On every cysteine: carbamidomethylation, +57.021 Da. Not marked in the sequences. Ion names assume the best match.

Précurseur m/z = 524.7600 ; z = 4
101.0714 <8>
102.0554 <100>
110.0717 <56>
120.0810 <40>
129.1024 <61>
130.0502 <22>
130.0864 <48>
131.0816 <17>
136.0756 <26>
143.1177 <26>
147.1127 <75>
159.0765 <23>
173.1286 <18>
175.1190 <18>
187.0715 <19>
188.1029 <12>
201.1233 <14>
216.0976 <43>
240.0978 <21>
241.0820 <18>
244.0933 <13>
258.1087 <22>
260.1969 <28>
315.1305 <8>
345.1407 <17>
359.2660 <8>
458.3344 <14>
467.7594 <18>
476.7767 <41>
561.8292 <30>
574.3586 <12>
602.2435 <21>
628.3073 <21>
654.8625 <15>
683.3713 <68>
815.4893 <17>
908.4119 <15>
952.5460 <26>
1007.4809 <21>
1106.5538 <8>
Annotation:
- 101.0714: imm(Q)
- 102.0554: imm(E)
- 110.0717: imm(H)
- 129.1024: y1-H2O
- 130.0864: y1-NH3
- 147.1127: y1
- 159.0765: int(EG-CO)
- 187.0715: int(EG)
- 188.1029: a2
- 216.0976: b2
- 240.0978: int(EQ-H2O)
- 244.0933: int(EGG)
- 258.1087: int(EQ)
- 260.1969: y2
- 315.1305: int(GGEA)
- 345.1407: b3
- 359.2660: y3
- 458.3344: y4
- 476.7767: y8++
- 561.8292: y10++
- 602.2435: b5
- 654.8625: y12++
- 683.3713: y13++
- 815.4893: y7
- 952.5460: y8
Putative peptide: NTEQEEGGEAVHEVEVVIK
Estimated confidence: high, 99%
Formula: C88H142N24O35 | Theoretical neutral mass: 2095.0069 Da | Error: +1.9 ppm | Share of listed intensity explained: 73% | Protein: Coagulation factor X (F10, P00742) | Protein positions: 292-310 | Stretches of unproven order: N1-T2, Q4-E5, G8-E9, A10-V11, E13-E15

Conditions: This one is from Homo sapiens. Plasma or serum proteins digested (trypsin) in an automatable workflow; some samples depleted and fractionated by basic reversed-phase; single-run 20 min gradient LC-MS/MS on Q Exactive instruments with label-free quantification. Recorded for this sample: extract: depleted plasma, basic reversed-phase peptide fraction; fraction: 1. Proteolytic enzyme: trypsin. The technique used to fragment the peptides was HCD.